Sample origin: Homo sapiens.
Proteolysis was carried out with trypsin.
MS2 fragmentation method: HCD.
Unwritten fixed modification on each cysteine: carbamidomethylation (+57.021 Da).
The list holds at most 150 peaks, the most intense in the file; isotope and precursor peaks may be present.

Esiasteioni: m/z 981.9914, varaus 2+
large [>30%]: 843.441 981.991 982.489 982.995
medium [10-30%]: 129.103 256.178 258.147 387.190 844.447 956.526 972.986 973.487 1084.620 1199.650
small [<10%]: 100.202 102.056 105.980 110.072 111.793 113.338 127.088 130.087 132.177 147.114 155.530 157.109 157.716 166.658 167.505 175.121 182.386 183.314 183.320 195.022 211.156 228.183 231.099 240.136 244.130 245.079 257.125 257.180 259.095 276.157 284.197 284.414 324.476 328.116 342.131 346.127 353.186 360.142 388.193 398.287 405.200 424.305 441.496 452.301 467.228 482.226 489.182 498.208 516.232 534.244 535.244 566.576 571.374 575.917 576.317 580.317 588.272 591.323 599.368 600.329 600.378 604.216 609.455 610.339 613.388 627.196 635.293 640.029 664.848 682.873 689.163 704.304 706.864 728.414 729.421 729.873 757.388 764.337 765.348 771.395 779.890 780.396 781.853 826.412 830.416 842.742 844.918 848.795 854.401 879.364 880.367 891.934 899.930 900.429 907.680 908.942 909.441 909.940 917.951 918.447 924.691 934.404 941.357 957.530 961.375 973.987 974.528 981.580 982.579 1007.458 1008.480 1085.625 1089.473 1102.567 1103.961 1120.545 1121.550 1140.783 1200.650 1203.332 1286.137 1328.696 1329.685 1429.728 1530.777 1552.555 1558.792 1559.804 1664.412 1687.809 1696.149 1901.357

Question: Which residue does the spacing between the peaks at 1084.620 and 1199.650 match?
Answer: A residue mass of 115.027, that of aspartate (D), matches the observed gap of 115.030.

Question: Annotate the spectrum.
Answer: 147.114 (y1) | 276.157 (y2) | 405.200 (y3) | 534.244 (y4) | 635.293 (y5) | 764.337 (y6) | 879.364 (y7) | 1007.458 (y8) | 1120.545 (y9) | 854.401 (y14^2) | 256.178 (b2) | 452.301 (b4) | 599.368 (b5) | 728.414 (b6) | 843.441 (b7) | 956.526 (b8) | 1084.620 (b9) | 1199.650 (b10) | 600.329 (b10^2) | 1328.696 (b11) | 664.848 (b11^2) | 1558.792 (b13) | 779.890 (b13^2) | 908.942 (b15^2) | 129.103 (y1-H2O) | 130.087 (y1-NH3) | 258.147 (y2-H2O) | 387.190 (y3-H2O) | 516.232 (y4-H2O) | 826.412 (b7-NH3) | 591.323 (b10-H2O^2) | 706.864 (b12-NH3^2) | 899.930 (b15-H2O^2) | 228.183 (a2) | 424.305 (a4) | 571.374 (a5) | 972.986 (precursor-H2O^2) | 973.487 (precursor-NH3^2) | 981.991 (precursor^2) | 231.099 (internal-ET) | 244.130 (internal-KD) | 245.079 (internal-ED) | 259.095 (internal-EE) | 328.116 (internal-DET-H2O) | 342.131 (internal-ETE-H2O) | 346.127 (internal-DET) | 360.142 (internal-ETE) | 489.182 (internal-ETEE) | 588.272 (internal-PVFED) | 102.056 (immonium E) | 257.180 (b2 M+1) | 388.193 (y3-H2O M+1) | 535.244 (y4 M+1) | 729.421 (b6 M+1) | 780.396 (b13^2 M+1) | 844.447 (b7 M+1) | 880.367 (y7 M+1) | 900.429 (b15-H2O^2 M+1) | 909.441 (b15^2 M+1) | 909.940 (b15^2 M+2) | 957.530 (b8 M+1) | 973.987 (precursor-NH3^2 M+1) | 982.489 (precursor^2 M+1) | 982.995 (precursor^2 M+2) | 1085.625 (b9 M+1) | 1121.550 (y9 M+1) | 1200.650 (b10 M+1) | 1559.804 (b13 M+1)

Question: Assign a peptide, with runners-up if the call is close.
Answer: RVPVFEDIKDETEEEK [99%]

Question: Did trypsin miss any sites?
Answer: Missed cleavage count: 2; located after R1 and K9.

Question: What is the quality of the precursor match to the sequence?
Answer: The mass error is +5.1 ppm, as the calculated m/z is 981.9864.